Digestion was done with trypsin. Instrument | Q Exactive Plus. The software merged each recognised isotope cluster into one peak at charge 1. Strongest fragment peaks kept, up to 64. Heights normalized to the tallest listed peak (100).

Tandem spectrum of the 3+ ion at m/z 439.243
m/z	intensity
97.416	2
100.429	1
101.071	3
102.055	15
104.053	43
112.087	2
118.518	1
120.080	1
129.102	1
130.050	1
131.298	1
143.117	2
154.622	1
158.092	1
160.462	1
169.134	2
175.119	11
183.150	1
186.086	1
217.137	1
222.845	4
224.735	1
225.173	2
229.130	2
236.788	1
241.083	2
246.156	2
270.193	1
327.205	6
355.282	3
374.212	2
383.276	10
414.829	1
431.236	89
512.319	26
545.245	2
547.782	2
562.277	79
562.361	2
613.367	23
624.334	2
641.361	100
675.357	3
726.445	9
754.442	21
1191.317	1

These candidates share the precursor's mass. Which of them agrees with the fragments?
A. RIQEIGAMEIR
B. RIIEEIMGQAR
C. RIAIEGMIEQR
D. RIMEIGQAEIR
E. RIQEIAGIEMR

Candidate B. Looking at matched b and y ions, we get 2 for A, 11 for B, 2 for C, 2 for D and 2 for E.

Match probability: 99%
Peak labels:
* 641.36 = b5
* 431.24 = y4
* 562.28 = y5
* 104.05 = imm. M
* 512.32 = b4
* 613.37 = a5
* 754.44 = b6
* 102.06 = imm. E
* 175.12 = y1
* 383.28 = b3
* 726.45 = a6
* 675.36 = y6
* 101.07 = imm. Q
* 355.28 = a3
* 112.09 = imm. R-NH3
* 246.16 = y2
* 229.13 = y2-NH3
* 545.25 = y5-NH3
* 374.21 = y3
* 624.33 = b5-NH3
* 186.09 = internal-GQ
* 270.19 = b2
* 158.09 = y1-NH3